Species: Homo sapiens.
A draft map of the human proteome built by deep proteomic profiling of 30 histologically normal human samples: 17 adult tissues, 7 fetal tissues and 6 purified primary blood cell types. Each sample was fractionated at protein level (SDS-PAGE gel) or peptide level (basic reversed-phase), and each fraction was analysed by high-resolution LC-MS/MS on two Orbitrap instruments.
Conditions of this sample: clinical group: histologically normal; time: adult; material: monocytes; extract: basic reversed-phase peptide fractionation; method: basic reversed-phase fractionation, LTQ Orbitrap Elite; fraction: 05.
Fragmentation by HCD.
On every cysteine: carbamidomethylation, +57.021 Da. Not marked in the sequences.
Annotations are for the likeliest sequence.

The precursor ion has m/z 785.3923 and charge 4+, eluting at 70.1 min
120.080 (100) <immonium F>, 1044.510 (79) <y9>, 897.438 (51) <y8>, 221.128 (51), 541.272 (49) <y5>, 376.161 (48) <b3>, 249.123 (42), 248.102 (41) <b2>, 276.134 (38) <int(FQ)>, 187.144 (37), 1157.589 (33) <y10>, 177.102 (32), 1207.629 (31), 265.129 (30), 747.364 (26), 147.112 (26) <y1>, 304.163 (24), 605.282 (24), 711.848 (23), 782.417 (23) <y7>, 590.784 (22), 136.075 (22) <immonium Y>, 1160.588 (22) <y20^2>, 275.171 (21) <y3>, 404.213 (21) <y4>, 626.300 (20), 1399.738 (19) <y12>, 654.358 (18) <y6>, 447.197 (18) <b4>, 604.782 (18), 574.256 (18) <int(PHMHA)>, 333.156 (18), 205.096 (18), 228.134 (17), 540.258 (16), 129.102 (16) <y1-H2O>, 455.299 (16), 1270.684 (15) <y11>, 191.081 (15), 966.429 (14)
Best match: (carb)-GFQATISAPHMHAYALELLFDQLHEGAK
Chance of being right: 99%
Could also be: none close
PTMs: carbamylation on the N-terminus | Chemical formula: C142H212N38O41S | Mass error: +0.3 ppm | Share of listed intensity explained: 58% | Observed mass: 3137.540 Da